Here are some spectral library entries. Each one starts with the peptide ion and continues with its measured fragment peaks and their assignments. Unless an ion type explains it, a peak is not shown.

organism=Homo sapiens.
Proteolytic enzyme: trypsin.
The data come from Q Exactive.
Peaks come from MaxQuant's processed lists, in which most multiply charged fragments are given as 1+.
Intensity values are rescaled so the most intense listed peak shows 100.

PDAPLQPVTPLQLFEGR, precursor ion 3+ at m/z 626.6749
175.119 <4> y1
185.091 <6> a2
213.087 <23> b2
232.140 <17> y2
280.166 <13> int PVT-H2O
284.123 <29> b3
298.173 <48> int PVT
325.186 <68> int QPV
339.202 <59> int PLQ
361.184 <12> y3
381.176 <14> b4
426.234 <59> int QPVT
466.268 <12> a5
494.263 <23> b5
508.250 <27> y4
530.791 <5> y9++
604.308 <6> b6-H2O
605.289 <4> b6-NH3
621.333 <21> y5
622.319 <85> b6
732.365 <4> y6-NH3
749.394 <28> y6
862.477 <13> y7
959.529 <100> y8
1060.576 <60> y9
1256.705 <11> y11
1257.692 <12> b12
Certainty: confident